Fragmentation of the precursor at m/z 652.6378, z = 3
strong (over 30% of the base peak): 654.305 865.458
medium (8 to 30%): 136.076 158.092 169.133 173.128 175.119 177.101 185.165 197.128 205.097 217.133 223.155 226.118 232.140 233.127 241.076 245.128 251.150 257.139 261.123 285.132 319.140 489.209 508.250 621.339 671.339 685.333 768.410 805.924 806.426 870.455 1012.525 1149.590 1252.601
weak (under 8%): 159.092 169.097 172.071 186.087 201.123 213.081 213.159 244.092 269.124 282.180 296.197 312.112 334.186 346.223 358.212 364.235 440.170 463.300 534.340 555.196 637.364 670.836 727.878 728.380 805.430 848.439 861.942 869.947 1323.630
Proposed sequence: FGNADGAACHFPFIFEGR - near certain, 99%
Formula: C90H122N24O24S; Calculated monoisotopic mass: 1954.8785 Da; Precursor mass error: +6.7 ppm; Bond coverage: 12 of 17; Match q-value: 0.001; Protein match: Matrix metalloproteinase-9 (MMP9, P14780); Residues: 222-239; Precursor neutral mass: 1954.892 Da; Stretches of unproven order: F1-G2, A4-A7, F15-E16
Fragment annotation: 158.092 y_1-NH3; 175.119 y_1; 177.101 a_2; 205.097 b_2; 232.140 y_2; 244.092 internal ADG; 312.112 internal ACH; 319.140 b_3; 358.212 internal PFI; 508.250 y_4; 621.339 y_5; 768.410 y_6; 865.458 y_7; 1012.525 y_8; 1149.590 y_9; 1252.601 y_10; 1323.630 y_11

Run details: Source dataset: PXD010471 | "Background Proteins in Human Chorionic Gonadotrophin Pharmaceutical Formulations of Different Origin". The sample was taken from Homo sapiens. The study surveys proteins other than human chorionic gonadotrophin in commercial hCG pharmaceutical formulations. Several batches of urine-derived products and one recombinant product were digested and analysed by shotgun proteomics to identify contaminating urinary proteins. The protease used was trypsin. Run on Q Exactive, fragmented with HCD.